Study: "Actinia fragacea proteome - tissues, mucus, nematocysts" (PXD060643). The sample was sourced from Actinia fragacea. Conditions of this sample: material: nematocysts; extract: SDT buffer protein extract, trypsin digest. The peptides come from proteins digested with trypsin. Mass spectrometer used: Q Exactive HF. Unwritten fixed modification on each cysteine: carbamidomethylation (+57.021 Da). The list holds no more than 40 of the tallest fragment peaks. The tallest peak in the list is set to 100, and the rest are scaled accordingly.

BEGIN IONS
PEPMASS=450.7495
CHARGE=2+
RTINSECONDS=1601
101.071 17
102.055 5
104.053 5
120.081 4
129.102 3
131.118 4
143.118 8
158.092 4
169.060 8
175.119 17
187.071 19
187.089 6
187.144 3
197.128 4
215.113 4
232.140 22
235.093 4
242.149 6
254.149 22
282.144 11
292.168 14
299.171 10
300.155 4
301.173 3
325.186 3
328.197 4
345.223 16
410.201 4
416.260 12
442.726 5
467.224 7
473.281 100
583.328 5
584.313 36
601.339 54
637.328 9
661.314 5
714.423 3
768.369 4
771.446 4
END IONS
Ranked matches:
  EGIQGALGR (0.99)
Chemical formula: C37H65N13O13; Calculated mass: 899.4825 Da; Precursor mass error: +2.2 ppm; Intensity explained: 78%; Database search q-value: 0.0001; From protein: phosphoenolpyruvate carboxykinase (GTP) (LOC116303070, A0A6P8IMW7); Protein positions: 129-137
Assigned peaks:
  473.281 y5
  601.339 y6
  584.313 y6-NH3
  232.140 y2
  187.071 b2
  101.071 imm. Q
  175.119 y1
  345.223 y3
  416.260 y4
  282.144 b3-H2O
  299.171 int GIQ
  169.060 b2-H2O
  467.224 b5-H2O
  242.149 int IQ
  102.055 a1
  328.197 y3-NH3
  300.155 b3
  410.201 b4-H2O
  771.446 y8
  215.113 y2-NH3
  158.092 y1-NH3
  301.173 y6 2+
  714.423 y7